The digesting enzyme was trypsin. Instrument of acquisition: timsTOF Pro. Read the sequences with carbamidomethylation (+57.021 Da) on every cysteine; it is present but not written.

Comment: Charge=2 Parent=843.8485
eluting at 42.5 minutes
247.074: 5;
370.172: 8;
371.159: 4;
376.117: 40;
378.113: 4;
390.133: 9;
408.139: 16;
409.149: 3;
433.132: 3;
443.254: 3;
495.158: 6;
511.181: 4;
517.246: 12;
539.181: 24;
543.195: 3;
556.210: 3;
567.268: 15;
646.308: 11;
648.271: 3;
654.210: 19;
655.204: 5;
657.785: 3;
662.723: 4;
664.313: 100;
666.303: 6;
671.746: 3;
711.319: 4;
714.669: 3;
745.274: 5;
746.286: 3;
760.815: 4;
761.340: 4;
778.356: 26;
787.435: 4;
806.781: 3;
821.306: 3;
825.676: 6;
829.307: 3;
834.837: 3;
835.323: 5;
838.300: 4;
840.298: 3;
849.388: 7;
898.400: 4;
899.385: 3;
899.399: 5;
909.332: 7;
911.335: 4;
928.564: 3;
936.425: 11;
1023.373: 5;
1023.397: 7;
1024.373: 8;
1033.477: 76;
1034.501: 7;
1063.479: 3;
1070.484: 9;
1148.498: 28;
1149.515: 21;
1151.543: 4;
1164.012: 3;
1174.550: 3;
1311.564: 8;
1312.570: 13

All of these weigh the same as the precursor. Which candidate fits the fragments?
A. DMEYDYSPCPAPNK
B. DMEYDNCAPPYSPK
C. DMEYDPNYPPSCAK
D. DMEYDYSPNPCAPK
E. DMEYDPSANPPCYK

E. How many b and y ions does each candidate match? 8 for A, 8 for B, 9 for C, 8 for D and 16 for E.

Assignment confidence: 99%
Fragment annotation: 247.074 = b2 | 370.172 = PSAN internal | 371.159 = DPSA internal | 376.117 = b3 | 390.133 = EYD-H2O internal | 408.139 = EYD internal | 517.246 = y9²⁺ | 539.181 = b4 | 567.268 = y4 | 654.210 = b5 | 664.313 = y5 | 761.340 = y6-NH3 | 778.356 = y6 | 834.837 = parent-H2O²⁺ | 835.323 = parent-NH3²⁺ | 838.300 = b7 | 849.388 = y7 | 909.332 = b8 | 936.425 = y8 | 1023.373 = b9 | 1033.477 = y9 | 1148.498 = y10 | 1311.564 = y11